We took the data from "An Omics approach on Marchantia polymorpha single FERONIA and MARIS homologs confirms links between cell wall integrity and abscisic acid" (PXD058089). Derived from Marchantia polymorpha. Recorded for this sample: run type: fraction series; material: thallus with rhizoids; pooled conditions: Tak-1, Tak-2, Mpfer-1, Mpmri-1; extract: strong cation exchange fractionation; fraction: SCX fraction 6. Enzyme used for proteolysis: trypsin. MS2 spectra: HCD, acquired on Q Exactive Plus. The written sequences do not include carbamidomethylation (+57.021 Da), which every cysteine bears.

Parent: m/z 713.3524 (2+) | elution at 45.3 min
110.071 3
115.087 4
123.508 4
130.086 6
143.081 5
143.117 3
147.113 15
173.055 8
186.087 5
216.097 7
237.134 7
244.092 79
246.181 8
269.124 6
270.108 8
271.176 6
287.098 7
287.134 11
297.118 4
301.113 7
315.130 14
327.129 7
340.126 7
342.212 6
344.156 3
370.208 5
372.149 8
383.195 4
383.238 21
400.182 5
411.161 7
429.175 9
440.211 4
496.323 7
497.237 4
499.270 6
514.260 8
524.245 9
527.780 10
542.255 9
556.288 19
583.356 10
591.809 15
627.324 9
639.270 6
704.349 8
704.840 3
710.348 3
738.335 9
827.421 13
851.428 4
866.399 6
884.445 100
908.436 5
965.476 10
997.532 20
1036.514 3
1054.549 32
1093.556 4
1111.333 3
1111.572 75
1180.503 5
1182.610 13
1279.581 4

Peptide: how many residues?
Peptide length = 15 residues.

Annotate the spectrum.
147.11 -> y1 +K, 246.18 -> y2 +V, 383.24 -> y3 +H, 496.32 -> y4 +L, 583.36 -> y5 +S, 827.42 -> y7 +DE, 884.45 -> y8 +G, 997.53 -> y9 +L, 499.27 -> y9++, 1054.55 -> y10 +G, 527.78 -> y10++, 1111.57 -> y11 +G, 556.29 -> y11++, 1182.61 -> y12 +A, 591.81 -> y12++, 627.32 -> y13++ +A, 173.06 -> b2 +GD, 244.09 -> b3 +A, 315.13 -> b4 +A, 372.15 -> b5 +G, 429.18 -> b6 +G, 542.26 -> b7 +L, 1279.58 -> b14, 130.09 -> y1-NH3, 1093.56 -> y11-H2O, 297.12 -> b4-H2O, 411.16 -> b6-H2O, 524.25 -> b7-H2O, 216.10 -> a3, 287.13 -> a4, 344.16 -> a5, 514.26 -> a7, 704.35 -> parent-H2O++, 704.84 -> parent-NH3++, 115.09 -> internal-AA-CO, 143.08 -> internal-AA, 186.09 -> internal-AGG, 237.13 -> internal-HV, 110.07 -> Imm-H

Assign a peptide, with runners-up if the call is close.
* GDAAGGLGDESLHVK | very high

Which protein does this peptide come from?
Fructose-bisphosphate aldolase (MARPO_0031s0128, A0A2R6X7T8), residues 339 to 353.

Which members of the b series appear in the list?
b2, b3, b4, b5, b6, b7 and b14.